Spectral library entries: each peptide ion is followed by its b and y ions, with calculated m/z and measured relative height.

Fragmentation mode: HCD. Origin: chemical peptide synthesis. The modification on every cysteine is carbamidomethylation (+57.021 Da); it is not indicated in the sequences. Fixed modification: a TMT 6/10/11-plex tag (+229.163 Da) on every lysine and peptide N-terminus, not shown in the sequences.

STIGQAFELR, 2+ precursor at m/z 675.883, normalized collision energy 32
175.1190 44 y1
288.2030 92 y2
317.2022 20 b1
382.2085 6 y6²⁺
417.2456 6 y3
418.2499 24 b2
531.3340 26 b3
564.3140 4 y4
588.3555 13 b4
635.3511 8 y5
716.4140 39 b5
763.4097 6 y6
787.4511 62 b6
820.4312 37 y7
933.5153 22 y8
934.5195 39 b7
1034.5629 30 y9
1063.5621 100 b8
1176.6462 26 b9

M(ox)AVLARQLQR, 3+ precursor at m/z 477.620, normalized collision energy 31
175.1190 100 y1
303.1775 13 y2
377.2056 10 b1
386.2328 7 y6²⁺
416.2616 20 y3
444.2704 13 b6²⁺
448.2427 23 b2
492.3091 10 y8²⁺
508.2997 13 b7²⁺
527.8276 73 y9²⁺
544.3202 43 y4
547.3112 40 b3
564.8417 20 b8²⁺
628.8710 50 b9²⁺
660.3952 17 b4
731.4323 3 b5

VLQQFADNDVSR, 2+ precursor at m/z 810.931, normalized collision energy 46
175.1190 77 y1
262.1510 20 y2
329.2386 100 b1
361.2194 81 y3
442.3227 56 b2
476.2463 8 y4
570.3813 45 b3
590.2892 44 y5
698.4398 31 b4
705.3162 4 y6
776.3533 4 y7
845.5082 6 b5
916.5453 1 b6
923.4218 4 y8
1031.5723 2 b7
1292.6229 3 y11

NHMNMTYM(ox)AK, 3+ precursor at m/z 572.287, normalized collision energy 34
241.1397 9 b2²⁺
297.6778 5 y3²⁺
306.6599 11 b3²⁺
344.2131 8 b1
363.6814 100 b4²⁺
376.2757 29 y1
379.2094 5 y4²⁺
429.2016 19 b5²⁺
447.3128 55 y2
479.7255 9 b6²⁺
481.2720 35 b2
561.2571 4 b7²⁺
594.3483 22 y3
612.3126 12 b3
726.3555 14 b4
757.4116 13 y4
857.3959 6 b5
858.4592 6 y5
958.4436 4 b6

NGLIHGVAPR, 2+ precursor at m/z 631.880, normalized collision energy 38
175.1190 20 y1
272.1717 26 y2
343.2088 12 y3
344.2131 23 b1
382.7345 38 b5²⁺
401.2346 22 b2
411.2452 100 b6²⁺
442.2773 6 y4
460.7794 25 b7²⁺
496.2979 20 b8²⁺
499.2987 29 y5
514.3187 53 b3
627.4027 57 b4
636.3576 35 y6
749.4417 24 y7
764.4617 24 b5
821.4831 24 b6
862.5258 6 y8
919.5472 30 y9
920.5515 35 b7
991.5886 18 b8